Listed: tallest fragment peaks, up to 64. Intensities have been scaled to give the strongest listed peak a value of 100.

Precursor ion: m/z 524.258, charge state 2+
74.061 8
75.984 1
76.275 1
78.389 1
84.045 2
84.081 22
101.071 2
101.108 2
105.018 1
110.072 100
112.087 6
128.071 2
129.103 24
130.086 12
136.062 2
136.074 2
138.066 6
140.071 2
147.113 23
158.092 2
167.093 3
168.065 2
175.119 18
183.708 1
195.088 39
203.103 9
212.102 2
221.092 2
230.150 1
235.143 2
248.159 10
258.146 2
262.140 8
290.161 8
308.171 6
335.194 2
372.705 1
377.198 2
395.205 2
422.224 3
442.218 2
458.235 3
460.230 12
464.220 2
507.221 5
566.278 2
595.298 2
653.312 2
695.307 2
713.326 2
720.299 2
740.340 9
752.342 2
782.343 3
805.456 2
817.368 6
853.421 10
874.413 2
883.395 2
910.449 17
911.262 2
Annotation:
imm T	74.061
imm K-NH3	84.081
imm K	101.108
imm H	110.072
y1-H2O	129.103
y1-NH3	130.086
y1	147.113
a2	167.093
b2	195.088
y2-H2O	230.150
y2	248.159
int GLS	258.146
b3-H2O	290.161
b3	308.171
y3	335.194
b4-H2O	377.198
b4	395.205
y4	422.224
b5-H2O	464.220
y6	566.278
y7	653.312
b8-H2O	695.307
b8	713.326
y8	740.340
b9-H2O	782.343
y9	853.421
b10-H2O	883.395
y10	910.449
Sequences that fit: {"HGLSSGSSSTK": 0.99}
Chemical formula: C41H70N14O18
Theoretical neutral mass: 1046.4993 Da
Protein's organism: Homo sapiens
Neutral mass: 1046.501 Da

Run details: This sample is of Homo sapiens origin. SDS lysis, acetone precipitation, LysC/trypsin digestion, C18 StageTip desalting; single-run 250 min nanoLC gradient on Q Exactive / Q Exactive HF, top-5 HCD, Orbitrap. Conditions of this sample: material: cell line; strain: COV318. Protease: trypsin. How were the ions fragmented? By HCD.